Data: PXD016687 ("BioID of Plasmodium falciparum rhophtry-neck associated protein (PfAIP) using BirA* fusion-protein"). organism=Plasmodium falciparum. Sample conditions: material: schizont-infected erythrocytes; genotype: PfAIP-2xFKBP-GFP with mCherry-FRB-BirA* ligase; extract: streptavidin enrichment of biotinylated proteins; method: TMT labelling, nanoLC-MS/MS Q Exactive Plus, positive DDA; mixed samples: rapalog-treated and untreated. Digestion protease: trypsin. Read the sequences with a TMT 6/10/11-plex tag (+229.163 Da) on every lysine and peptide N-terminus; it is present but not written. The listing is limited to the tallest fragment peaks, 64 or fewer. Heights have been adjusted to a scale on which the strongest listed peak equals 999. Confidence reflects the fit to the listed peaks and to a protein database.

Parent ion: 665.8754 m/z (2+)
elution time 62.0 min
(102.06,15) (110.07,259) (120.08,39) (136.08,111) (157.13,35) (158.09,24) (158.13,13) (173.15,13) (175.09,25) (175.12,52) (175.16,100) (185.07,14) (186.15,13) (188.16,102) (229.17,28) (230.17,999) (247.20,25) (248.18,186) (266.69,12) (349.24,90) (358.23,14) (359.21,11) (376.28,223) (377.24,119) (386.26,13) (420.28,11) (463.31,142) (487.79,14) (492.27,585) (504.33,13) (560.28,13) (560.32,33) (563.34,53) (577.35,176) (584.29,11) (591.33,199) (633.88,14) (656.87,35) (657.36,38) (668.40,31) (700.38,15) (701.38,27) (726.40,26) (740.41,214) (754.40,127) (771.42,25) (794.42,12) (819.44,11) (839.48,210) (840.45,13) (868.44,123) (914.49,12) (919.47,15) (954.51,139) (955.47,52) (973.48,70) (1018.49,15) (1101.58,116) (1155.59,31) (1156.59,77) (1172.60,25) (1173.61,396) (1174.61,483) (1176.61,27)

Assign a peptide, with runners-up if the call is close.
FDVYNSK
Certainty: 0.99

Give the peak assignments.
376.28 -> y1, 463.31 -> y2, 577.35 -> y3, 740.41 -> y4, 839.48 -> y5, 954.51 -> y6, 377.24 -> b1, 492.27 -> b2, 591.33 -> b3, 754.40 -> b4, 868.44 -> b5, 955.47 -> b6, 560.32 -> y3-NH3, 349.24 -> a1, 563.34 -> a3, 726.40 -> a4, 840.45 -> a5, 656.87 -> parent-H2O++, 657.36 -> parent-NH3++, 120.08 -> immonium F, 136.08 -> immonium Y, 230.17 -> tag ion